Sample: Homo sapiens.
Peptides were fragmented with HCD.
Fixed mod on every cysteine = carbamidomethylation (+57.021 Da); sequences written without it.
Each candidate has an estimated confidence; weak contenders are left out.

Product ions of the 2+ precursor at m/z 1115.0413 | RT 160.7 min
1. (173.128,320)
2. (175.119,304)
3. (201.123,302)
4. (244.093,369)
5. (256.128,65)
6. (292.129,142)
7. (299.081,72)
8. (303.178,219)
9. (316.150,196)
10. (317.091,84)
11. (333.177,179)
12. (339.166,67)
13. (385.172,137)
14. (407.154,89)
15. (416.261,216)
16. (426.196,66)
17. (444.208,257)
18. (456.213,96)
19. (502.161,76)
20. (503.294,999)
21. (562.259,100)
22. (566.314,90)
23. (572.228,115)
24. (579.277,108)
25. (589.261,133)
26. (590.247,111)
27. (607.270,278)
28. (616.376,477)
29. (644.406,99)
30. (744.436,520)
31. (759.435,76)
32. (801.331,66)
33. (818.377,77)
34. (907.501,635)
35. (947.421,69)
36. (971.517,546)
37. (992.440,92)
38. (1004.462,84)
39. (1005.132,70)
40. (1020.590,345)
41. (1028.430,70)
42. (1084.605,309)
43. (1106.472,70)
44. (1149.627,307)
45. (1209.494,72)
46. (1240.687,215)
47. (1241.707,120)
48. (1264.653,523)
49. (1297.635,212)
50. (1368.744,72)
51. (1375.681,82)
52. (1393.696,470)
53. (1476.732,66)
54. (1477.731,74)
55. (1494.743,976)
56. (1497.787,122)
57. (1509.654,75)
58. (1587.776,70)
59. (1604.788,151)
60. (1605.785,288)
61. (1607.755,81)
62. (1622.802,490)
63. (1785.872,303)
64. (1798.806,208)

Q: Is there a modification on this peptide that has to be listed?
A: Nope.

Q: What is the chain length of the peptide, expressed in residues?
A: Residue count: 18.

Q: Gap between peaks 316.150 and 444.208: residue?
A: Here the gap is 128.058, a match for glutamine (Q) with its residue mass of 128.059.

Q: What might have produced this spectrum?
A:
  SLDQYQTEDELYQLSLQR [almost certain, 99%]

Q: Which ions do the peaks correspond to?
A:
* 173.128 = a2+
* 175.119 = y1+
* 201.123 = b2+
* 244.093 = internal DQ
* 292.129 = internal QY
* 303.178 = y2+
* 316.150 = b3+
* 407.154 = internal DQY
* 416.261 = y3+
* 426.196 = b4-H2O+
* 444.208 = b4+
* 503.294 = y4+
* 566.314 = y9-H2O++
* 579.277 = a5+
* 589.261 = b5-H2O+
* 590.247 = b5-NH3+
* 607.270 = b5+
* 616.376 = y5+
* 744.436 = y6+
* 907.501 = y7+
* 1020.590 = y8+
* 1149.627 = y9+
* 1209.494 = b10+
* 1264.653 = y10+
* 1375.681 = y11-H2O+
* 1393.696 = y11+
* 1476.732 = y12-H2O+
* 1477.731 = y12-H2O+ isotope
* 1494.743 = y12+
* 1604.788 = y13-H2O+
* 1605.785 = y13-NH3+
* 1622.802 = y13+
* 1785.872 = y14+

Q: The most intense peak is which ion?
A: The signal at m/z 503.294 is annotated y4+: the last 4 residues (SLQR), charge 1+.